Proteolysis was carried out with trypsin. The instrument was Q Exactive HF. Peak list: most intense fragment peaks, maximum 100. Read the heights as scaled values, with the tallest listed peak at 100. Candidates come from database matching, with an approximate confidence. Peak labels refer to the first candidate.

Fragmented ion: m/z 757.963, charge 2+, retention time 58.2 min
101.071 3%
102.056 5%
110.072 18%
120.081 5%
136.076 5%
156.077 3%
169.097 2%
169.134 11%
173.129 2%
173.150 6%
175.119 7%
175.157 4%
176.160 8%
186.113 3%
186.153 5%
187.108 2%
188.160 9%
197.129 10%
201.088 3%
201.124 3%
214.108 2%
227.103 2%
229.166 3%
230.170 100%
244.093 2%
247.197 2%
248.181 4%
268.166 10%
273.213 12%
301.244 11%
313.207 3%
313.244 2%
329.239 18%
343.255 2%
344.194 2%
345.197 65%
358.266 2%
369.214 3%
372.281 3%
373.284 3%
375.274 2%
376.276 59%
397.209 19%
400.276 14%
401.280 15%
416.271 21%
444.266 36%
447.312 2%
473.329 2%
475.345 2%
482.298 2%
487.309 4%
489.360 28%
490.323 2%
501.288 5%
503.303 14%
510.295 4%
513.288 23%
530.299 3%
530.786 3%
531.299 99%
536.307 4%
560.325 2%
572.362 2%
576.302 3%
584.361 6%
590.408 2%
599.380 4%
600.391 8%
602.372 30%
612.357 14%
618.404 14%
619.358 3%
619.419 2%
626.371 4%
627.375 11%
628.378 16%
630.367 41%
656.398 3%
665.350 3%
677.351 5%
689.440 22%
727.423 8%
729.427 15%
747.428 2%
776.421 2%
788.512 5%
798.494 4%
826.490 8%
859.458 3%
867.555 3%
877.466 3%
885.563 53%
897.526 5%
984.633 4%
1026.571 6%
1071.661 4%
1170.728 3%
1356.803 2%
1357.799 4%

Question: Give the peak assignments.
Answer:
ion	m/z
y1	376.276
y2	489.360
y3	618.404
y4	689.440
y5	788.512
y6	885.563
y7	984.633
y8	1071.661
y9	1170.728
b1	345.197
b2	444.266
b3	531.299
b4	630.367
b5	727.423
b6	826.490
b7	897.526
b8	1026.571
y1-18	358.266
y3-18	600.391
y6-18	867.555
b3-18	513.288
b4-18	612.357
a2	416.271
a3	503.303
a4	602.372
a6	798.494
internal VS-18	169.097
internal VP-28	169.134
internal VS	187.108
internal VP	197.129
internal AE	201.088
internal PVA	268.166
internal PVAE	397.209
internal PVAEI	510.295
imm E	102.056
cleaved tag	230.170

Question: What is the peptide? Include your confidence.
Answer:
* (tmt)-DVSVPVAEIK(tmt): 99%

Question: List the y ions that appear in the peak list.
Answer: y1, y2, y3, y4, y5, y6, y7, y8 and y9.

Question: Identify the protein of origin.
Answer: Phosphofurin acidic cluster sorting protein 1 (Pacs1, Q8K212), residues 238 to 247.